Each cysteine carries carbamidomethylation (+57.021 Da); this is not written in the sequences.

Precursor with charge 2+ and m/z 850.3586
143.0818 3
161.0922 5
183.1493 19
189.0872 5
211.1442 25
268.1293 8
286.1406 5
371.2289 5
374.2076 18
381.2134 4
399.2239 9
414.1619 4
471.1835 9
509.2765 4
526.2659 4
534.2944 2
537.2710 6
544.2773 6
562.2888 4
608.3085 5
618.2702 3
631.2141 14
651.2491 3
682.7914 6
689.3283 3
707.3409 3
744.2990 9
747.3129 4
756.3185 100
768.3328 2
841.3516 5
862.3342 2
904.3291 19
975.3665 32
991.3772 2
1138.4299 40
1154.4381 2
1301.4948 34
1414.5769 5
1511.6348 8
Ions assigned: 756.3185 y12 2+, 1138.4299 y9, 1301.4948 y10, 975.3665 y8, 211.1442 internal PL, 904.3291 y7, 183.1493 internal PL-CO, 374.2076 internal PLY, 631.2141 y5, 399.2239 b4, 471.1835 y4, 744.2990 y6, 1511.6348 y12, 268.1293 b3-H2O, 544.2773 b5-H2O, 537.2710 internal PLYY, 189.0872 b2, 371.2289 a4, 1414.5769 y11, 161.0922 a2, 841.3516 precursor-H2O 2+, 286.1406 b3, 608.3085 internal PLYYA, 414.1619 y3, 747.3129 y12-H2O 2+, 562.2888 b5, 381.2134 b4-H2O, 651.2491 y10 2+, 707.3409 b6-H2O, 534.2944 a5
Hits:
#1 STPLYYACLCGHEE (prob. 99%)
Formula: C73H106N18O25S2 | Share of listed intensity explained: 93% | Measured neutral mass: 1698.703 Da | Order not shown by the fragments: S1-T2, H12-E14

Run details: The sample: run type: standard. MS2 fragmentation method: HCD. These are synthetic peptides, not a digest.